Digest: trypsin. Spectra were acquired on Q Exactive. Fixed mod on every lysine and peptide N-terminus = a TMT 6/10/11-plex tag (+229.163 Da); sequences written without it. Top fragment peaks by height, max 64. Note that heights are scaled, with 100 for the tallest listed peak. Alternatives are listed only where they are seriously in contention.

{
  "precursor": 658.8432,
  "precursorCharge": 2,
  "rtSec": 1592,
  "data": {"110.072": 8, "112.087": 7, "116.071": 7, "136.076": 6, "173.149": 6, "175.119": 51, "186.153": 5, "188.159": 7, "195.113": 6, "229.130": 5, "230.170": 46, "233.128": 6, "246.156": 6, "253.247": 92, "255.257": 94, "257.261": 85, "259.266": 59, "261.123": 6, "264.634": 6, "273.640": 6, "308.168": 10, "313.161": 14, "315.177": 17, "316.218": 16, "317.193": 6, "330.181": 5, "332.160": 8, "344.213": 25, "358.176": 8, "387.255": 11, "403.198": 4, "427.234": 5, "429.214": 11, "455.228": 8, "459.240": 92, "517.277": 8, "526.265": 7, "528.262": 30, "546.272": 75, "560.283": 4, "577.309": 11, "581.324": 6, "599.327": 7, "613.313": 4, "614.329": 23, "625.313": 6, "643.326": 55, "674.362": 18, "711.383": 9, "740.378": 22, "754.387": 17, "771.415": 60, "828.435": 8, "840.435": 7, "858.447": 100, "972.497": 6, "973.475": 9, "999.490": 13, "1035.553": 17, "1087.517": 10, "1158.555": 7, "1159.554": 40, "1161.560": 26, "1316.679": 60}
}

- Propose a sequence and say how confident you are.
  NDSPPPYAAR (firm, 99%)

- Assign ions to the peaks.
    112.087 imm. R-NH3
  136.076 imm. Y
  175.119 y_1
  195.113 PP internal
  229.130 y_2-NH3
  230.170 whole tag
  233.128 PY-CO internal
  246.156 y_2
  261.123 PY internal
  316.218 a_1
  317.193 y_3
  332.160 PYA internal
  344.213 b_1
  358.176 PPY internal
  403.198 PYAA internal
  429.214 PPYA internal
  455.228 PPPY internal
  459.240 b_2
  526.265 PPPYA internal
  528.262 b_3-H2O
  546.272 b_3
  560.283 y_5-NH3
  577.309 y_5
  625.313 b_4-H2O
  643.326 b_4
  674.362 y_6
  740.378 b_5
  754.387 y_7-NH3
  771.415 y_7
  840.435 y_8-H2O
  858.447 y_8
  973.475 y_9
  1316.679 precursor